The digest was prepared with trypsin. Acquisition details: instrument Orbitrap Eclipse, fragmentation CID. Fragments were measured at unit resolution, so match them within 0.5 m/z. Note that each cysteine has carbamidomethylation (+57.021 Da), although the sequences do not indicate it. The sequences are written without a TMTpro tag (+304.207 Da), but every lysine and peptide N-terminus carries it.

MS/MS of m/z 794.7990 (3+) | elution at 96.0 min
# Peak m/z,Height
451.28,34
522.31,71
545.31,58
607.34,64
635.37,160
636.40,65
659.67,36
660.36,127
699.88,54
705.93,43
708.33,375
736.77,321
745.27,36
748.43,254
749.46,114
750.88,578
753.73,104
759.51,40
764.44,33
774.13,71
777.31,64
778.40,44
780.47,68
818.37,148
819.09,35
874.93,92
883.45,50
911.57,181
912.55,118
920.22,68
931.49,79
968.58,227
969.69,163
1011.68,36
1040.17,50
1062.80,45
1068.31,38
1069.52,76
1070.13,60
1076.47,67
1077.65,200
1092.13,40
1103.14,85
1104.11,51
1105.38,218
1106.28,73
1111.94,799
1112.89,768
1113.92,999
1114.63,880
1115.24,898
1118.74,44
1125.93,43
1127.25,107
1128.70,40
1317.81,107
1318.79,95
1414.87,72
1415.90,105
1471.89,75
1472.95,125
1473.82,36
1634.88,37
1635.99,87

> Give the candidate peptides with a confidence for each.
1) GCLLYGPPGTGKTLLAR, almost certain, 99%

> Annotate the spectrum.
708.33 = y11++; 736.77 = y12++; 748.43 = b4; 968.58 = b6; 911.57 = b5; 969.69 = b6 13C; 635.37 = b3; 818.37 = y13++; 912.55 = b5 13C; 749.46 = b4 13C; 1317.81 = y10; 1318.79 = y10 13C; 874.93 = y14++; 1471.89 = y12; 1414.87 = y11; 522.31 = b2; 636.40 = b3 13C; 607.34 = a3; 1062.80 = y7; 1634.88 = y13; 659.67 = y10++

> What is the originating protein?
26S proteasome regulatory subunit 10B (PSMC6, P62333), residues 169 to 185.

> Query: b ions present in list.
b2, b3, b4, b5 and b6.

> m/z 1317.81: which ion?
m/z 1317.81 is identified as y10, representing the last 10 residues (PGTGKTLLAR), charge 1+.

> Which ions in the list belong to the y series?
y7, y10, y11, y12, y13 and y14.